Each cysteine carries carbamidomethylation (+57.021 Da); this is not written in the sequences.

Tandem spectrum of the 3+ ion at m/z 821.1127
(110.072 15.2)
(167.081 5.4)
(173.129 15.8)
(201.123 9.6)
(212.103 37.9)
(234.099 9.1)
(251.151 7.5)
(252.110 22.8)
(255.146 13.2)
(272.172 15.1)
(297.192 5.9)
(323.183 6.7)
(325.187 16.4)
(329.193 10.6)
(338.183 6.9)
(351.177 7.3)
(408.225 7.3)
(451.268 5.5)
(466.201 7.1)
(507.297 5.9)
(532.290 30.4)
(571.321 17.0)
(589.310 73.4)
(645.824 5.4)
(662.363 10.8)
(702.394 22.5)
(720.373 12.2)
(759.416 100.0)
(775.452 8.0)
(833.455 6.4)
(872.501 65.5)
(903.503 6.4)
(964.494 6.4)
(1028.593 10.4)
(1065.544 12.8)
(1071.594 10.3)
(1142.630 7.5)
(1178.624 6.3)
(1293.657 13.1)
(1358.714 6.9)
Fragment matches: {"y2 +PR": 272.172, "y4 +PY": 532.290, "y5 +G": 589.310, "y6 +L": 702.394, "y7 +G": 759.416, "y8 +L": 872.501, "y10 +GV": 1028.593, "y11 +N": 1142.630, "y13 +SE": 1358.714, "b2 +IS": 201.123, "y2-NH3": 255.146, "b5-H2O": 507.297, "a2": 173.129, "internal PN": 212.103, "internal HL": 251.151, "internal PNI": 325.187, "internal TVH": 338.183, "internal ITVH": 451.268, "internal PNITVH": 662.363, "imm. H": 110.072}
Likeliest peptide: ISPNITVHLQSENGVLGLGPYPR [90%]
Formula: C110H177N31O33 | Calculated monoisotopic mass: 2460.3125 Da | Matched intensity: 72% | Backbone bonds with an ion: 10 of 22

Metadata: Species sampled: Homo sapiens. The fragments were produced by HCD.